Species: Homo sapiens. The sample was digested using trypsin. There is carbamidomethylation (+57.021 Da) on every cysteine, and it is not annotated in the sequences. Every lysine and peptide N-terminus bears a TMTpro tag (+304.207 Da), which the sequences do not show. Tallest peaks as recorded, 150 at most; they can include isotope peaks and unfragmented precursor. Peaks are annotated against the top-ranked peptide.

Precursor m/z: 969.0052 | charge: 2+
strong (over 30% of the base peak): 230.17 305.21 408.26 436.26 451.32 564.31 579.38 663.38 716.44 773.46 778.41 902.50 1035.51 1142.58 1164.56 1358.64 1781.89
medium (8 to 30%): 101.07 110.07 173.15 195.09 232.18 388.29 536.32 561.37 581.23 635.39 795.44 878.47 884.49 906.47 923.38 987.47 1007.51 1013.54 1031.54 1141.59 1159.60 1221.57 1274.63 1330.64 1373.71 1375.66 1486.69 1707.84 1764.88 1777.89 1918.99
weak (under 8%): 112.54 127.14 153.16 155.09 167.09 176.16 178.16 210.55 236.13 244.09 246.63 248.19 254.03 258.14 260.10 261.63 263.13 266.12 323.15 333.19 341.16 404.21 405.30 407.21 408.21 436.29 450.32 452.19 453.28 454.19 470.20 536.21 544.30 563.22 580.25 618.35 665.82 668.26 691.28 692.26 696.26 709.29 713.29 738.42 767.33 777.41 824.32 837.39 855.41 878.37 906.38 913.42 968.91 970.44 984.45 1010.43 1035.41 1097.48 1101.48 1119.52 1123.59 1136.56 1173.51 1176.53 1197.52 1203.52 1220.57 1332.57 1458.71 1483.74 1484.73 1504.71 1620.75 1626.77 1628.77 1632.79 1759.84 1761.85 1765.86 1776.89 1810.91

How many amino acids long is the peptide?
11 amino acid residues.

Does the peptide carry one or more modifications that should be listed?
No, there is none to report.

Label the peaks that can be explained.
451.32: y1 | 436.26: b1 | 564.31: b2 | 778.41: b4 | 579.38: y2 | 773.46: y4 | 305.21: intact tag | 716.44: y3 | 663.38: b3 | 408.26: a1 | 1035.51: b6 | 902.50: y5 | 1358.64: b9 | 1164.56: b7 | 1142.58: y7-NH3 | 1221.57: b8 | 110.07: immonium H | 1274.63: y8 | 906.47: b5 | 1159.60: y7 | 1330.64: a9 | 536.32: a2 | 561.37: y2-H2O | 635.39: a3 | 1486.69: b10 | 1031.54: y6 | 1373.71: y9 | 884.49: y5-H2O | 1007.51: a6 | 1141.59: y7-H2O | 878.47: a5 | 101.07: immonium Q | 195.09: int. GH | 1013.54: y6-H2O | 266.12: int. HQ | 1484.73: y10-NH3 | 323.15: int. GHQ | 452.19: int. EGHQ | 1136.56: a7 | 1483.74: y10-H2O

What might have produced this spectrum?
{"MQVDQEEGHQK": "99%"}

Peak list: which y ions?
y1, y2, y3, y4, y5, y6, y7, y8 and y9.

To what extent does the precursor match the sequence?
The calculated m/z comes out at 969.0058, for an error of -0.6 ppm.

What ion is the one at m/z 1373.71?
m/z 1373.71: y9, the last 9 residues (VDQEEGHQK), charge 1+.

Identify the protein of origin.
Heat shock 70 kDa protein 4L (HSPA4L, O95757), residues 529 to 539.